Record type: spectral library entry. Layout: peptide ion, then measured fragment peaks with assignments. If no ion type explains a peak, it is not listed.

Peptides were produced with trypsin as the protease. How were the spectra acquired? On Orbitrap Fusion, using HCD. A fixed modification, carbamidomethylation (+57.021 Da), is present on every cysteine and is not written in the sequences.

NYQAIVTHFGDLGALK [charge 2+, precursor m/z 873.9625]
147.113	41% [y1]
171.113	11% [internal LG]
183.113	11% [internal VT-18]
185.165	15% [internal IV-28]
200.103	21% [internal QA]
201.123	14% [internal VT]
213.160	15% [internal IV]
229.118	11% [internal DL]
250.119	86% [a2]
260.197	26% [y2]
278.114	40% [b2]
292.130	14% [internal YQ]
313.187	14% [internal QAI]
331.235	13% [y3]
363.167	12% [internal YQA]
388.256	20% [y4]
389.146	14% [b3-17]
406.173	87% [b3]
460.183	22% [b4-17]
477.210	100% [b4]
501.340	39% [y5]
573.266	12% [b5-17]
590.295	21% [b5]
672.333	11% [b6-17]
673.390	30% [y7]
726.901	13% [y14-17(2+)]
820.456	45% [y8]
957.517	37% [y9]
1058.563	83% [y10]
1157.632	82% [y11]
1246.588	15% [b11]
1270.714	47% [y12]
1341.753	45% [y13]
1469.816	12% [y14]
1487.731	15% [b14]
1488.736	16% [b14+i]
Confidence in the match: 99%

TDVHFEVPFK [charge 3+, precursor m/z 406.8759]
120.081	100% [Imm-F]
129.102	65% [y1-18]
130.086	45% [y1-17]
147.113	75% [y1]
217.082	8% [b2]
276.170	9% [y2-18]
294.181	29% [y2]
352.162	19% [internal DVH]
391.235	58% [y3]
452.240	20% [y7(2+)]
490.303	9% [y4]
513.246	16% [internal VHFE]
729.322	8% [b6]
766.415	18% [y6]
Confidence in the match: 99%

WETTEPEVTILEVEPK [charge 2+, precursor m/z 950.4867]
159.090	56% [Imm-W]
244.164	34% [y2]
288.132	34% [a2]
298.116	11% [b2-18]
316.127	70% [b2]
326.169	24% [internal PEV]
355.195	17% [y3-18]
417.174	23% [b3]
427.215	10% [internal PEVT]
472.273	13% [y4]
500.212	16% [b4-18]
540.299	9% [internal PEVTI]
601.316	14% [y5]
629.253	19% [b5-18]
647.266	9% [b5]
653.383	10% [internal PEVTIL]
714.398	13% [y6]
928.529	17% [y8]
1253.690	100% [y11]
1382.731	10% [y12]
1584.818	10% [y14]
Confidence in the match: 99%

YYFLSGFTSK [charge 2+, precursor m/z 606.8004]
120.081	34% [Imm-F]
129.102	13% [y1-18]
130.086	5% [y1-17]
136.076	100% [Imm-Y]
147.113	10% [y1]
183.113	4% [internal LS-18]
201.124	13% [internal LS]
233.165	8% [internal FL-28]
234.145	6% [y2]
261.160	5% [internal FL]
299.139	97% [a2]
327.134	36% [b2]
335.193	10% [y3]
474.203	8% [b3]
539.283	12% [y5]
626.315	37% [y6]
739.399	28% [y7]
868.455	5% [y8-18]
886.468	85% [y8]
1049.531	12% [y9]
Confidence in the match: 99%

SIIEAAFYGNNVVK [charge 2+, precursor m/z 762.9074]
129.101	47% [y1-18]
130.085	22% [y1-17]
136.075	75% [Imm-Y]
147.112	44% [y1]
173.127	100% [a2]
183.112	15% [b2-18]
201.122	89% [b2]
314.169	38% [internal IEA]
314.206	22% [b3]
630.355	28% [y6]
793.417	32% [y7]
940.483	37% [y8]
1011.519	34% [y9]
1082.552	31% [y10]
Confidence in the match: 99%